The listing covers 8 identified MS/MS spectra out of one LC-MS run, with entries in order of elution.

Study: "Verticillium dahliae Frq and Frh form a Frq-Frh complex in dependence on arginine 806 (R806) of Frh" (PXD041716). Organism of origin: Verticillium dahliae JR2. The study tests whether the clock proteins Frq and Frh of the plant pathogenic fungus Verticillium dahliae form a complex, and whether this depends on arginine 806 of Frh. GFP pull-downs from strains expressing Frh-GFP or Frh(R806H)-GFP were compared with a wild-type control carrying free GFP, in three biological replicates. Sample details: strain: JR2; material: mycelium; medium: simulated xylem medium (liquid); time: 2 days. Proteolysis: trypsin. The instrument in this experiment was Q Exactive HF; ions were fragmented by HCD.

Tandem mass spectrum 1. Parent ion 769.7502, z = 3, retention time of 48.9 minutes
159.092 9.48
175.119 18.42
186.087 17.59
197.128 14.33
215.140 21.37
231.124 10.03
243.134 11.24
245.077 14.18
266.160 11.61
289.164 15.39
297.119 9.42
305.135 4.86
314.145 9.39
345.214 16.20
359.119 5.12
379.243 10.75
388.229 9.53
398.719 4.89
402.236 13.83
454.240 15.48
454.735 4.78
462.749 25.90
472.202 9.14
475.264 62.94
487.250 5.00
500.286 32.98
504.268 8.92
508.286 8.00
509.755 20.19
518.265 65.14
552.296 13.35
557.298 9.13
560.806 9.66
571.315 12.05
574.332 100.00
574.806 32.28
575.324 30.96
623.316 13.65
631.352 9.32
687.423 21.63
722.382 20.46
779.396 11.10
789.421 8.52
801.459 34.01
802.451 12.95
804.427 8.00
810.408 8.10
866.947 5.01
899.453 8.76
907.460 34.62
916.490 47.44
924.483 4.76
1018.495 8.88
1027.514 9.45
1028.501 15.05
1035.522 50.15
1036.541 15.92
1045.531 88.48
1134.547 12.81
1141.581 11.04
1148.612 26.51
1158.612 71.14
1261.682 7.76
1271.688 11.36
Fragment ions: 574.33: y5; 1045.53: y9; 1158.61: y10; 518.27: b9^2+; 475.26: y4; 1035.52: b9; 916.49: y8; 907.46: b8; 801.46: y7; 574.81: b10^2+; 1148.61: b10; 687.42: y6; 215.14: int(LE-28); 722.38: b6; 509.76: b9-17^2+; 175.12: y1; 186.09: int(GQ); 454.24: b8^2+; 289.16: y2; 1028.50: y9-17; 245.08: int(ED); 623.32: b5; 266.16: b2; 1271.69: y11; 243.13: int(LE); 779.40: b7; 1141.58: y10-17; 379.24: b3; 388.23: y3; 1027.51: y9-18; 314.15: int(GQQ); 631.35: b11^2+; 472.20: int(IEDN); 557.30: y5-17; 1018.50: b9-17; 899.45: y8-17; 810.41: b14^2+; 508.29: b4; 1261.68: b11; 359.12: int(EDN); 866.95: b15^2+
Likeliest peptide: KHLEDVGQQIIEDNIVSVNR picked at isotope +1
Probability: 99%
Close rivals: none found
Mods: none | Chemical formula: C98H164N30O34 | Bond coverage: 18 of 19

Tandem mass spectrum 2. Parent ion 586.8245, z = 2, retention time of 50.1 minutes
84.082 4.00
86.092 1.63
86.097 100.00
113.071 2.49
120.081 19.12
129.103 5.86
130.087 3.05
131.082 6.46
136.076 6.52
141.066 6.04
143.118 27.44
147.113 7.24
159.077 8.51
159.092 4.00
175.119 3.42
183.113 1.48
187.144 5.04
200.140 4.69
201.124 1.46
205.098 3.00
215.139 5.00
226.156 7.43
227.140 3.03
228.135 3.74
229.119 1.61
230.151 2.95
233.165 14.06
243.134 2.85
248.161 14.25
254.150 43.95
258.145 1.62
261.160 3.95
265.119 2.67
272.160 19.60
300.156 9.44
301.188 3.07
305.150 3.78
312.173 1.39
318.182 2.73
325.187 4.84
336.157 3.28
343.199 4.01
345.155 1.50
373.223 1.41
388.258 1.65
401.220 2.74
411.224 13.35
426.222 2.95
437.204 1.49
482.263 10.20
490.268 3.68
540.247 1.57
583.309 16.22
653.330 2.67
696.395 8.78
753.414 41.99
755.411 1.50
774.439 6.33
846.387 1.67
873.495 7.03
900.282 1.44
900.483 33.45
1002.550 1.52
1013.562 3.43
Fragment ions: 86.10: imm. L/I; 254.15: b3-18; 753.41: y7; 900.48: y8; 272.16: b3; 120.08: imm. F; 583.31: y5; 248.16: y2; 233.17: int(IF-28); 411.22: y3; 482.26: y4; 696.40: y6; 159.08: b2; 147.11: y1; 136.08: imm. Y; 131.08: a2; 141.07: b2-18; 129.10: y1-18; 187.14: int(TI-28); 215.14: int(TI); 343.20: int(GITA); 84.08: imm. K-17; 261.16: int(IF); 1013.56: y9; 336.16: int(TAY); 130.09: y1-17; 205.10: int(FG); 230.15: y2-18; 401.22: b4-18; 318.18: int(IFG); 265.12: int(YT); 437.20: int(TAYT)
Likeliest peptide: GTIFGITAYTK picked at isotope +1
Probability: 99%
Close rivals: none found
Mods: none | Chemical formula: C55H86N12O16 | Bond coverage: 9 of 10

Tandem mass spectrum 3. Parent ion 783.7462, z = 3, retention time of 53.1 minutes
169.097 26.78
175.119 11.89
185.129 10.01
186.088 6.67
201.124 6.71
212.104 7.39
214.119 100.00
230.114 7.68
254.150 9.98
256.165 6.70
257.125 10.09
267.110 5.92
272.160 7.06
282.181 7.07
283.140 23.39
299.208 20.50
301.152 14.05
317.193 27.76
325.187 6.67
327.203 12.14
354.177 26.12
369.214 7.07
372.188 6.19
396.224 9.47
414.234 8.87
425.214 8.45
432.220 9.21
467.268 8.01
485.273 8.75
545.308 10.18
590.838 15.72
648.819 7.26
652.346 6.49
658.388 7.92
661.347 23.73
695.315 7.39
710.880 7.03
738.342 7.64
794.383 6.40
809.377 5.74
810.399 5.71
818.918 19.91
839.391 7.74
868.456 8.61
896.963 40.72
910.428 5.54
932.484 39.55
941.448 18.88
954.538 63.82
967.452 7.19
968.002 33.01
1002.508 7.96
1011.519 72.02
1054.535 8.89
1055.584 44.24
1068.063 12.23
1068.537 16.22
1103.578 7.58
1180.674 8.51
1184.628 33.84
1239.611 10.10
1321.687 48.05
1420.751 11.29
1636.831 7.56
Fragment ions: 214.12: b3; 1011.52: y20^2+; 954.54: y9; 1321.69: y12; 1055.58: y10; 896.96: y17^2+; 932.48: y18^2+; 1184.63: y11; 968.00: y19^2+; 317.19: y3; 169.10: int(PA); 661.35: y12^2+; 299.21: a4; 818.92: y15^2+; 1068.06: y21^2+; 327.20: b4; 175.12: y1; 1420.75: y13; 545.31: y5; 185.13: int(AL); 254.15: int(ALS-18); 396.22: b5-18; 432.22: y4; 414.23: b5; 485.27: b6; 868.46: y16^2+; 1002.51: y20-18^2+; 658.39: y6; 230.11: int(SAA); 1103.58: y22^2+; 1636.83: y15; 212.10: int(SAA-18); 272.16: int(ALS); 710.88: y13^2+; 201.12: int(LS); 256.17: int(AAL); 652.35: y12-18^2+; 267.11: int(HE); 810.40: y15-17^2+
Likeliest peptide: AAALSAAGVSEVHETPAQLLDAAR picked at isotope +1
Probability: 99%
Close rivals: none found
Mods: none | Chemical formula: C100H166N30O35 | Bond coverage: 18 of 23

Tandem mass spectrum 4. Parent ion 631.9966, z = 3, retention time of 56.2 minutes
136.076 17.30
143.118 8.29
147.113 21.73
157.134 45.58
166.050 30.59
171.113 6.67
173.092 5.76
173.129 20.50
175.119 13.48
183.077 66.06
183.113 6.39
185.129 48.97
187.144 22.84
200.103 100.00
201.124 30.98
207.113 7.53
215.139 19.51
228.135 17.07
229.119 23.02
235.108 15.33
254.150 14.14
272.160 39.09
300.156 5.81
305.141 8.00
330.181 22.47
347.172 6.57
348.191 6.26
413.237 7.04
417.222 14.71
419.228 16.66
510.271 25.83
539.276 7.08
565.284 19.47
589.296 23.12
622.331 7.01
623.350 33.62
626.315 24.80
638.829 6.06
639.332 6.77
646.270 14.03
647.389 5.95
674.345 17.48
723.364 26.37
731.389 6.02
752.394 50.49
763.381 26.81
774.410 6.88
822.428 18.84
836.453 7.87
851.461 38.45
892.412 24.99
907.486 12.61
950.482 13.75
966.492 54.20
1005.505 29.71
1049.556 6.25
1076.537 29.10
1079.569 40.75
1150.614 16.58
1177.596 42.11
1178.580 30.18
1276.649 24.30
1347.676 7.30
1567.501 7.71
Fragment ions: 200.10: b2; 183.08: b2-17; 1177.60: y11; 272.16: int(SLA); 201.12: y2-17; 1005.51: y9; 1076.54: y10; 763.38: y7; 892.41: y8; 626.32: y6; 1276.65: y12; 589.30: y11^2+; 147.11: y1; 674.35: y13^2+; 419.23: int(FSLA); 254.15: int(SLA-18); 1347.68: y13; 539.28: y5; 774.41: y15^2+; 639.33: y12^2+ isotope; 347.17: b3; 183.11: y3^2+; 348.19: y3-17; 638.83: y12^2+
Likeliest peptide: AQFSLAVTALEHSSSFAK
Probability: 99%
Close rivals: none found
Mods: none | Chemical formula: C85H132N22O27 | Bond coverage: 13 of 17

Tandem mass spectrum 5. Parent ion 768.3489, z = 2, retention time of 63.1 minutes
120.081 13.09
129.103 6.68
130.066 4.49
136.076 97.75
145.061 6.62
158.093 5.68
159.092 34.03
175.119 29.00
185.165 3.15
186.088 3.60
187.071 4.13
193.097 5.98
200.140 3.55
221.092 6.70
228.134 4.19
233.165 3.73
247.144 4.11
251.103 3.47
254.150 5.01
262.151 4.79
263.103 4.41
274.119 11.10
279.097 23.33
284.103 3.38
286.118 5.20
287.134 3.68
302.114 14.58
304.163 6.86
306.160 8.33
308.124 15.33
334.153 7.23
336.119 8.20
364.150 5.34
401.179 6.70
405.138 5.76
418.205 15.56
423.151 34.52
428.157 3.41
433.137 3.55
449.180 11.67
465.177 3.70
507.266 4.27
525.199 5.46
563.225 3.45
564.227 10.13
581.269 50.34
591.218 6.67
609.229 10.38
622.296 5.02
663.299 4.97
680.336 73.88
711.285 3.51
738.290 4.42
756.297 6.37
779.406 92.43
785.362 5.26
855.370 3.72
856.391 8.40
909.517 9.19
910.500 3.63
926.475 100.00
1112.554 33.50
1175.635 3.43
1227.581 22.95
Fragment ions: 926.48: y7; 136.08: imm. Y; 779.41: y6; 680.34: y5; 581.27: y4; 423.15: b4; 159.09: imm. W; 1112.55: y8; 175.12: y1; 279.10: int(YD); 1227.58: y9; 418.21: y3; 308.12: b3; 302.11: int(DW); 120.08: imm. F; 449.18: int(DWF); 274.12: int(DW-28); 609.23: b5; 306.16: int(WF-28); 336.12: int(GYD); 334.15: int(WF); 304.16: y2; 221.09: int(GY); 401.18: y3-17; 591.22: b5-18; 145.06: b2; 756.30: b6; 193.10: int(GY-28); 405.14: b4-18; 158.09: y1-17; 738.29: b6-18; 247.14: int(FV); 855.37: b7; 465.18: int(YDW); 287.13: y2-17; 251.10: int(YD-28)
Likeliest peptide: SGYDWFVVYNER picked at isotope +1
Probability: 99%
Close rivals: none found
Mods: none | Chemical formula: C72H95N17O21 | Bond coverage: 10 of 11

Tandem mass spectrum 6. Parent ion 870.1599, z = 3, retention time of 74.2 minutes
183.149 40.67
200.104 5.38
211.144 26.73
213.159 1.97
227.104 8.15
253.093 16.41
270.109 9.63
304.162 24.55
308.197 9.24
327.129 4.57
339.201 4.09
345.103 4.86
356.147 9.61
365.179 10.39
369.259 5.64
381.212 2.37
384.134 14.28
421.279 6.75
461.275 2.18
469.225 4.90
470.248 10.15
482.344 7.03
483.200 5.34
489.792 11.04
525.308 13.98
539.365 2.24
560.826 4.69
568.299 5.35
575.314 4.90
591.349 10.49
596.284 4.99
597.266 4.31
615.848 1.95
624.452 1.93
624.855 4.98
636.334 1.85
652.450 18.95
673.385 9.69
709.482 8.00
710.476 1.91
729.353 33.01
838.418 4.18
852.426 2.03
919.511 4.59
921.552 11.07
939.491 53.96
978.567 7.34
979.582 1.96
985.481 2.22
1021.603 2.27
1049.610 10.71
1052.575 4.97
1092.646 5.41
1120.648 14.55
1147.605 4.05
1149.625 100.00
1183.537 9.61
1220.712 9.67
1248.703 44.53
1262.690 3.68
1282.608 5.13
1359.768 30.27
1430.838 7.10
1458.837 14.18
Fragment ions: 1149.63: y11; 939.49: y9; 1248.70: b13; 183.15: int(PL-28); 729.35: y7; 1359.77: y13; 211.14: int(PL); 304.16: y2; 652.45: b6; 1120.65: b12; 1458.84: b15; 525.31: b11^2+; 921.55: b9; 489.79: b10^2+; 1049.61: b11; 365.18: y7^2+; 470.25: y9^2+; 673.39: b14^2+; 1220.71: a13; 270.11: int(GPD); 308.20: int(PLP); 978.57: b10; 1430.84: a15; 482.34: b4; 421.28: int(PLPL); 369.26: b3; 1092.65: a12; 200.10: int(AQ); 624.86: b13^2+; 1052.58: y10; 575.31: y11^2+; 560.83: b12^2+; 327.13: int(GPDG); 339.20: int(QPL); 539.37: b5; 461.28: b9^2+; 213.16: int(LV); 979.58: b20-18^2+; 615.85: b13-18^2+; 624.45: a6
Likeliest peptide: RLVLGLGPDGAAQPLPLPLPAAADER picked at isotope +1
Probability: 99%
Close rivals: none found
Mods: none | Chemical formula: C117H195N33O34 | Bond coverage: 15 of 25

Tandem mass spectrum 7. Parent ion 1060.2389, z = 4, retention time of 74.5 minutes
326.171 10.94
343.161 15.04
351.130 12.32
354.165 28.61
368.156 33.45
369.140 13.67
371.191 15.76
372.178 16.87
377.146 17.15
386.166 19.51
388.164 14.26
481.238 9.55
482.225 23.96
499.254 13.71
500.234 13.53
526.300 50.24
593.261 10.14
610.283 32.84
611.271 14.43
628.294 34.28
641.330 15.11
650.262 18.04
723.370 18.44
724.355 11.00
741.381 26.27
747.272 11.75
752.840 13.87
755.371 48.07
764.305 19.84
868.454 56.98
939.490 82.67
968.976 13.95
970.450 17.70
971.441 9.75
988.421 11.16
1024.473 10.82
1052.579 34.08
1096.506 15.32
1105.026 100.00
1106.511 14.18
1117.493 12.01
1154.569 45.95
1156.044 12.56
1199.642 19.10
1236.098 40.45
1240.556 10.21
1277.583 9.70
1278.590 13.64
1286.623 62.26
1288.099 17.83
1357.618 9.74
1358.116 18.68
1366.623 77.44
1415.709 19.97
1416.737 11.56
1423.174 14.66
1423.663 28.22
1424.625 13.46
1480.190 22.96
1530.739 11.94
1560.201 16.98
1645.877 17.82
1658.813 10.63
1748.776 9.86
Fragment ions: 1105.03: y19^2+; 939.49: y8; 1366.62: y23^2+; 1286.62: y22^2+; 868.45: y7; 526.30: y4; 755.37: y6; 1154.57: y20^2+; 1236.10: y21^2+; 628.29: b5; 1052.58: y9; 368.16: int(EQQ-18); 610.28: b5-18; 354.17: b3-18; 741.38: b6; 482.23: b4-18; 1480.19: y25^2+; 1415.71: y12; 386.17: int(EQQ); 1199.64: y10; 1358.12: y23-17^2+; 723.37: b6-18; 970.45: b8; 377.15: int(NDF); 1560.20: y26^2+; 372.18: b3; 371.19: int(IEQ); 1096.51: y19-17^2+; 641.33: y5; 343.16: int(LND); 1423.17: y24^2+; 611.27: b5-17; 388.16: int(C(cam)NL); 968.98: y16^2+; 499.25: int(IEQQ); 500.23: b4; 1530.74: y13; 724.36: b6-17; 1024.47: y17-17^2+; 1658.81: y14; 1357.62: y23-18^2+
Likeliest peptide: EIEQQLNDFC(cam)NLC(cam)TYVSGQYDKDESFLALNDHLEK picked at isotope +2
Probability: 95%
Close rivals: none found
Mods: carbamidomethylation on C10 and carbamidomethylation on C13 | Chemical formula: C183H275N47O65S2 | Bond coverage: 24 of 34

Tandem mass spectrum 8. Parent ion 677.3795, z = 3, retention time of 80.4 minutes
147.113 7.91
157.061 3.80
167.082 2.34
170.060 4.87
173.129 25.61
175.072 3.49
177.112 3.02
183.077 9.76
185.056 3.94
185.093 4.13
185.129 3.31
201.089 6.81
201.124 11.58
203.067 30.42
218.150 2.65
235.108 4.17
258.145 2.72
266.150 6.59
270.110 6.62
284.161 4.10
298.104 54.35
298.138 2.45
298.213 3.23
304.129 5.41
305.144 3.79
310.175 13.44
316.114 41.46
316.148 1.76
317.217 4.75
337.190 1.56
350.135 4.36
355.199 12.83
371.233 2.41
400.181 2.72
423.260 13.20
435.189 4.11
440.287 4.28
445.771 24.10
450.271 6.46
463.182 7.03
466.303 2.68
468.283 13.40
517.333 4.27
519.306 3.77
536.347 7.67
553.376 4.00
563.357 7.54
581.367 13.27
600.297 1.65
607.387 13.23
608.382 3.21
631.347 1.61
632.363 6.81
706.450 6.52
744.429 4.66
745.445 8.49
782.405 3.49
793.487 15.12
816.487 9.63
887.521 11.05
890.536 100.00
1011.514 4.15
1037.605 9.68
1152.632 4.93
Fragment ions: 173.13: a2; 201.12: b2; 887.52: y9; 816.49: y8; 745.45: y7; 147.11: y1; 632.36: y6; 317.22: y3; 517.33: y5; 1011.51: b12-18; 782.41: b9-18; 258.15: b3; 218.15: y2; 600.30: b7
Likeliest peptide: TVGGGLDVTAGTIAALDSIVAK picked at isotope +1
Probability: 99%
Close rivals: none found
Mods: none | Chemical formula: C88H153N23O31 | Bond coverage: 11 of 21